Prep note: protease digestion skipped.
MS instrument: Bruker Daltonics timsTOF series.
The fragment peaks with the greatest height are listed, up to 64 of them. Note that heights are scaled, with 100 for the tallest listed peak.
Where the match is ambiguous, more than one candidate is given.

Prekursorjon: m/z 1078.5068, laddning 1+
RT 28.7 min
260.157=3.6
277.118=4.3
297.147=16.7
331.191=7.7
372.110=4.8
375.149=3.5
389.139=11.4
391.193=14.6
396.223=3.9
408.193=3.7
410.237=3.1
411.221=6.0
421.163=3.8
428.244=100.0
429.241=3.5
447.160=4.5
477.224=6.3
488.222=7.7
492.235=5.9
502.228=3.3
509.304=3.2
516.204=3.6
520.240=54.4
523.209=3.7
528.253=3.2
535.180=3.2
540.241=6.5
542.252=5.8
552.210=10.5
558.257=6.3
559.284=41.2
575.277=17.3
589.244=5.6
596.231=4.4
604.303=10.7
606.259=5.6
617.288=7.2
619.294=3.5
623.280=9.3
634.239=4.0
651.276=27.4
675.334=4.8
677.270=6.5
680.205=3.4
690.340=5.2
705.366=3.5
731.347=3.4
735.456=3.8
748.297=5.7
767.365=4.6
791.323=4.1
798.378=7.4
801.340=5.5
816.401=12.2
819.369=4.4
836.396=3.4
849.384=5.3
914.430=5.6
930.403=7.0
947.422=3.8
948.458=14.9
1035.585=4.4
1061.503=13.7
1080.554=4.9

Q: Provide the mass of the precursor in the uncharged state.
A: 1077.500 Da, calculated as (m/z − 1.00728) × 1.

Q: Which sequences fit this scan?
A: VYQEMPAQL [99%]

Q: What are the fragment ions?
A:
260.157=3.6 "y2+"
277.118=4.3 "?"
297.147=16.7 "?"
331.191=7.7 "y3+"
372.110=4.8 "?"
375.149=3.5 "?"
389.139=11.4 "QEM internal"
391.193=14.6 "b3+"
396.223=3.9 "?"
408.193=3.7 "?"
410.237=3.1 "y4-H2O+"
411.221=6.0 "y4-NH3+"
421.163=3.8 "YQE internal"
428.244=100.0 "y4+"
429.241=3.5 "y4+ isotope"
447.160=4.5 "?"
477.224=6.3 "?"
488.222=7.7 "?"
492.235=5.9 "a4+"
502.228=3.3 "b4-H2O+"
509.304=3.2 "?"
516.204=3.6 "?"
520.240=54.4 "b4+"
523.209=3.7 "?"
528.253=3.2 "?"
535.180=3.2 "?"
540.241=6.5 "?"
542.252=5.8 "y5-NH3+"
552.210=10.5 "YQEM internal"
558.257=6.3 "?"
559.284=41.2 "y5+"
575.277=17.3 "?"
589.244=5.6 "?"
596.231=4.4 "?"
604.303=10.7 "?"
606.259=5.6 "?"
617.288=7.2 "?"
619.294=3.5 "?"
623.280=9.3 "a5+"
634.239=4.0 "b5-NH3+"
651.276=27.4 "b5+"
675.334=4.8 "?"
677.270=6.5 "?"
680.205=3.4 "?"
690.340=5.2 "?"
705.366=3.5 "?"
731.347=3.4 "?"
735.456=3.8 "?"
748.297=5.7 "?"
767.365=4.6 "?"
791.323=4.1 "?"
798.378=7.4 "y7-H2O+"
801.340=5.5 "b7-H2O+"
816.401=12.2 "y7+"
819.369=4.4 "b7+"
836.396=3.4 "?"
849.384=5.3 "?"
914.430=5.6 "?"
930.403=7.0 "b8-NH3+"
947.422=3.8 "b8+"
948.458=14.9 "?"
1035.585=4.4 "?"
1061.503=13.7 "prec-NH3+"
1080.554=4.9 "?"

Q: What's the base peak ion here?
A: m/z 428.244: y4+, the last 4 residues (PAQL), charge 1+.

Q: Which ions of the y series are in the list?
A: y2, y3, y4, y5 and y7.

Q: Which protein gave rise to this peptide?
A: 2-oxoisovalerate dehydrogenase subunit alpha, mitochondrial (BCKDHA, P12694), residues 412 to 420.